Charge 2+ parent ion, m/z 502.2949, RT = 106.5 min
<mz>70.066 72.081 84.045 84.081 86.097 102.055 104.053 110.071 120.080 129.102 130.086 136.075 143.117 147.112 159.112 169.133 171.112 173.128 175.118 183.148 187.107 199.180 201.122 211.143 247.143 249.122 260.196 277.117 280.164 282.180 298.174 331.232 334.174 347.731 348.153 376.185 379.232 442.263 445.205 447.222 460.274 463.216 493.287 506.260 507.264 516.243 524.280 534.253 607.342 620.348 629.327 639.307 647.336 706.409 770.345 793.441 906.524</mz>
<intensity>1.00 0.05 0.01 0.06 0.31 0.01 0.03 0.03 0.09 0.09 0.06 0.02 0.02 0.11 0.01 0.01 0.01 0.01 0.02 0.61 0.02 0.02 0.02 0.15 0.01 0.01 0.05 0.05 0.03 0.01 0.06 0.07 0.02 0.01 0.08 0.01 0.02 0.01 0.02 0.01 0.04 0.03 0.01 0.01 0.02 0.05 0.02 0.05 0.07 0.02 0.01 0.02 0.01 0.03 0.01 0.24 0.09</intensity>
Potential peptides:
* PLSVFEALK, 0.50
* PLSVFEAIK, 0.50
Marked peaks, assuming the first:
  70.066 imm P
  183.148 a2
  86.097 imm L/I
  793.441 y7
  211.143 b2
  147.112 y1
  129.102 y1-H2O
  120.080 imm F
  906.524 y8
  348.153 internal FEA
  331.232 y3
  607.342 y5
  130.086 y1-NH3
  84.081 imm K-NH3
  298.174 b3
  260.196 y2
  72.081 imm V
  277.117 internal FE
  460.274 y4
  706.409 y6
  463.216 internal SVFE
  280.164 b3-H2O
  201.122 internal LS
  187.107 internal SV
  334.174 internal SVF
  379.232 b4-H2O
  447.222 internal VFEA
  159.112 internal SV-CO
  102.055 imm E
  84.045 imm E-H2O
  249.122 internal FE-CO
  173.128 internal LS-CO
  493.287 prec-H2O^2
  376.185 internal VFE
  442.263 y4-H2O
  247.143 internal VF

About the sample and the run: Organism of origin: Sparus aurata. Sample details: material: skin mucus; treatment: hypoxia. Cleaved with trypsin. Measured on Q Exactive.